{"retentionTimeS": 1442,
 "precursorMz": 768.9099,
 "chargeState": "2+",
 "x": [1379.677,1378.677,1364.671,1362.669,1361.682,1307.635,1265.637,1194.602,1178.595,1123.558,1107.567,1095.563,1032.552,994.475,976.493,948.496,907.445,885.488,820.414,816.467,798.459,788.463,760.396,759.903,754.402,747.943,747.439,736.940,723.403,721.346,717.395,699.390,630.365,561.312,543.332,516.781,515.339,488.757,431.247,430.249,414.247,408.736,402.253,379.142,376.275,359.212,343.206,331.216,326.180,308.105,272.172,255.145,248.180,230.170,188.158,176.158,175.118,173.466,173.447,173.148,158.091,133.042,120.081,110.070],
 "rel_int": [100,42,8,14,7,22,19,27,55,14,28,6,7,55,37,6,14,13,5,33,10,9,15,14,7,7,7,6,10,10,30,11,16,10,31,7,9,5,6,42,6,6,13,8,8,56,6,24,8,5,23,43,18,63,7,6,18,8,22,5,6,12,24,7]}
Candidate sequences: {"(tmt)-EAISSVC(cam)FAAPR": 0.90}
Modifications: a TMT 6/10/11-plex tag on the N-terminus and carbamidomethylation on C7
Calculated mass: 1535.7969 Da
Precursor error: +5.4 ppm
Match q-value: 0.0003
Precursor neutral mass: 1535.805 Da
Fragment matches: 175.12 is y1 | 272.17 is y2 | 343.21 is y3 | 414.25 is y4 | 561.31 is y5 | 721.35 is y6 | 820.41 is y7 | 907.45 is y8 | 994.48 is y9 | 1107.57 is y10 | 1178.60 is y11 | 359.21 is b1 | 430.25 is b2 | 543.33 is b3 | 630.37 is b4 | 717.40 is b5 | 816.47 is b6 | 976.49 is b7 | 1123.56 is b8 | 1194.60 is b9 | 1265.64 is b10 | 158.09 is y1-NH3 | 255.15 is y2-NH3 | 326.18 is y3-NH3 | 699.39 is b5-H2O | 798.46 is b6-H2O | 331.22 is a1 | 402.25 is a2 | 515.34 is a3 | 948.50 is a7 | 1095.56 is a8 | 759.90 is precursor-H2O++ | 760.40 is precursor-NH3++ | 308.11 is C(cam)F internal | 379.14 is C(cam)FA internal | 120.08 is imm(F) | 133.04 is imm(C(cam)) | 230.17 is cleaved tag

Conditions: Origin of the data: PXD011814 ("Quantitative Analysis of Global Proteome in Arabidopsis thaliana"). The sample originates from Arabidopsis thaliana. Quantitative proteomics of Arabidopsis thaliana seedlings comparing the gr1 mutant with wild type. Samples were TMT 6-plex labelled, pooled and fractionated by high pH reverse-phase HPLC, so each run is one fraction of the mixed sample. The sample: material: seedling. Digested with trypsin. Instrument and fragmentation method: Q Exactive, HCD.